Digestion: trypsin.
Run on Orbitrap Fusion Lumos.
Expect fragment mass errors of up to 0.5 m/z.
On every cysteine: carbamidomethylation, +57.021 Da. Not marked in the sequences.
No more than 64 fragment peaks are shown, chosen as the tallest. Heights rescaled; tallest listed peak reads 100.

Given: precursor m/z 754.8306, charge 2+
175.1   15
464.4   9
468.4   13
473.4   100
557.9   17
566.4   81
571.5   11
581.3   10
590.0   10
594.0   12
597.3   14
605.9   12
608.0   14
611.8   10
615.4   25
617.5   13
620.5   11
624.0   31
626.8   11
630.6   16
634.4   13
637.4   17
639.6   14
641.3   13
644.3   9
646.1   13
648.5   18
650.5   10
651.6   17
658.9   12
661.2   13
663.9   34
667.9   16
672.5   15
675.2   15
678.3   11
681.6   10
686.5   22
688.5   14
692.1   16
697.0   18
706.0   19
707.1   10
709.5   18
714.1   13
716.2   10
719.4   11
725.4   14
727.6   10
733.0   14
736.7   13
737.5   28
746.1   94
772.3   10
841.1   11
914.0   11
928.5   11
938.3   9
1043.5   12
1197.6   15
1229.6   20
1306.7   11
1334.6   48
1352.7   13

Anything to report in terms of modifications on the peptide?
None to report.

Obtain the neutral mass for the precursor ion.
1507.647 Da = 2 × (m/z − 1.00728).

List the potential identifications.
VYDADSCTERHR (99%)

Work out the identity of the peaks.
175.1 -> y1, 468.4 -> y3, 473.4 -> y7(2+), 566.4 -> y9(2+), 597.3 -> y4, 624.0 -> y10(2+), 746.1 -> prec-18(2+), 928.5 -> y7-17, 1043.5 -> y8-17, 1197.6 -> b10, 1229.6 -> y10-17, 1334.6 -> b11

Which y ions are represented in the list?
y1, y3, y4, y7, y9 and y10.

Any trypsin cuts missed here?
The missed-cleavage count is 1, with no cut after R10.

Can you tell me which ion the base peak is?
The peak at m/z 473.4 is y7(2+): the last 7 residues (SCTERHR), charge 2+.